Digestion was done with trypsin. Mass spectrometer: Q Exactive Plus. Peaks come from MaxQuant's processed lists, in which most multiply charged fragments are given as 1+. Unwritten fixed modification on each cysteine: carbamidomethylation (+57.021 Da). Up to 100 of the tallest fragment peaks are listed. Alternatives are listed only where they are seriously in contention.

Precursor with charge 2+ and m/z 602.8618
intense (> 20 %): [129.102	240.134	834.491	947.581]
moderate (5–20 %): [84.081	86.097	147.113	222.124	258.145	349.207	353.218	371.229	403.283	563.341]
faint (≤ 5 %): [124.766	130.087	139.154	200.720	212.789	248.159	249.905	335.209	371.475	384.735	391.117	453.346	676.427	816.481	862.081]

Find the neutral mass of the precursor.
First m/z − 1.00728, then × 2: 1203.709 Da.

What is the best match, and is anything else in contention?
EKIGTITLTTK
ID confidence: very high, 99%

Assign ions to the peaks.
[(84.08, "immonium K-NH3"), (86.10, "immonium L/I"), (129.10, "y1-H2O"), (130.09, "y1-NH3"), (147.11, "y1"), (240.13, "b2-H2O"), (248.16, "y2"), (258.15, "b2"), (349.21, "y3"), (353.22, "b3-H2O"), (371.23, "b3"), (563.34, "y5"), (676.43, "y6"), (816.48, "y8-H2O"), (834.49, "y8"), (947.58, "y9")]

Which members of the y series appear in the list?
y1, y2, y3, y5, y6, y8 and y9.